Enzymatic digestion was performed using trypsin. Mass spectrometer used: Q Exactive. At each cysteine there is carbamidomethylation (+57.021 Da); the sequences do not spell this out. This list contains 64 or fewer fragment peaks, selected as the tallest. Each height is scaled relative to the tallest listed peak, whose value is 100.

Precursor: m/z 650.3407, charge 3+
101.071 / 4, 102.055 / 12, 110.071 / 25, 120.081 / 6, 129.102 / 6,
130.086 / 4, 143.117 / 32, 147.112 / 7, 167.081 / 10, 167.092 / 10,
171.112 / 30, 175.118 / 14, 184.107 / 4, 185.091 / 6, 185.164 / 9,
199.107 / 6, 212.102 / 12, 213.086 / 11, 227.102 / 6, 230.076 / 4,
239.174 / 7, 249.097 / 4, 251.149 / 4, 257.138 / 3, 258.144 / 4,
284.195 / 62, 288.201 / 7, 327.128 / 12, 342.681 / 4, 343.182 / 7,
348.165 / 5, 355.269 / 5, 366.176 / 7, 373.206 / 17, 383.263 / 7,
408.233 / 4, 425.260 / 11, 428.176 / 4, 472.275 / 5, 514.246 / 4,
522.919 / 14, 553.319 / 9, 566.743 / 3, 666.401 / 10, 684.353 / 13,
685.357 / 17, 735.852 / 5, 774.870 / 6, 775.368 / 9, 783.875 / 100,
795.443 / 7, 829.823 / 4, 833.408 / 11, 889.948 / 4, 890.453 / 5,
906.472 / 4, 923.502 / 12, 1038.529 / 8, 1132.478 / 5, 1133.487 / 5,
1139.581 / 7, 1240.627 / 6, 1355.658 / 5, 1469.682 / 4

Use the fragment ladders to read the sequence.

From precursor m/z 650.3407 and charge 3+, the neutral mass comes to 1948.000 Da.

Reading from the C-terminal end, the y series starts at water plus a proton (19.018):
y1 175.118: +156.100 = R
y2 288.201: +113.083 = L/I
y3 425.260: +137.059 = H
y4 553.319: +128.059 = Q
y5 666.401: +113.082 = L/I
y6 795.443: +129.042 = E
y7 923.502: +128.059 = Q
y8 1038.529: +115.027 = D
y9 1139.581: +101.052 = T
y10 1240.627: +101.046 = T
y11 1355.658: +115.031 = D
y12 1469.682: +114.024 = N
Gap from the last y ion to MH+: 479.33 = residues left unassigned

b-ion ladder, read starting at the N-terminus, from a single proton (1.007):
b2 171.112: +170.105 = possibly A + V, or G + L/I
b3 284.195: +113.083 = L/I
b4 383.263: +99.068 = V

Across the two ladders, b 383.263 to the complement of y 1469.682: 97.07 = P

Combined: (170.105 Da)LVPNDTTDQELQHLR. These steps give only the mass of each gap. Mass does not tell L from I, so L stands for either.

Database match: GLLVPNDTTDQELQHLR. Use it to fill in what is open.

Gap 170.105 -> GL (170.106)
Calculated mass 1948.001 Da; observed 1948.000 Da.

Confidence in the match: 0.99
Fragment annotation: 101.071 [immonium Q] | 102.055 [immonium E] | 110.071 [immonium H] | 143.117 [a2+] | 171.112 [b2+] | 175.118 [y1+] | 184.107 [int(PN-CO)] | 212.102 [int(PN)] | 230.076 [int(ND)] | 251.149 [int(HL)] | 284.195 [b3+] | 288.201 [y2+] | 327.128 [int(PND)] | 355.269 [a4+] | 383.263 [b4+] | 408.233 [y3-NH3+] | 425.260 [y3+] | 428.176 [int(PNDT)] | 553.319 [y4+] | 666.401 [y5+] | 774.870 [y13-H2O++] | 775.368 [y13-NH3++] | 783.875 [y13++] | 795.443 [y6+] | 833.408 [y14++] | 889.948 [y15++] | 890.453 [y15++ isotope] | 906.472 [y7-NH3+] | 923.502 [y7+] | 1038.529 [y8+] | 1139.581 [y9+] | 1240.627 [y10+] | 1355.658 [y11+] | 1469.682 [y12+]
Likely also present: EVHFFEEETIPDVPEK [z=3] - 147.112 [y1+] | 366.176 [b3+] | 373.206 [y3+] | 472.275 [y4+] | 684.353 [y6+]